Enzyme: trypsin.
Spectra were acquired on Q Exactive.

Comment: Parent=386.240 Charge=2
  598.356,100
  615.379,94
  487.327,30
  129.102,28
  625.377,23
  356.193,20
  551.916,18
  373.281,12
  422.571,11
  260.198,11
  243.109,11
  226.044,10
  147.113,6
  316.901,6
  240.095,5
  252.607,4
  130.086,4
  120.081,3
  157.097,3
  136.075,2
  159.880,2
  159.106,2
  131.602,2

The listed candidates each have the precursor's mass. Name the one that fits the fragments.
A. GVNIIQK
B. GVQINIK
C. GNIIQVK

B (GVQINIK). Matches (b and y ions) = 4 for A, 6 for B and 3 for C.

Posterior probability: 0.85
Matched peaks:
* 598.356 = y5-NH3
* 615.379 = y5
* 487.327 = y4
* 129.102 = a2
* 625.377 = b6
* 356.193 = int. QIN
* 260.198 = y2
* 147.113 = y1
* 130.086 = y1-NH3
* 157.097 = b2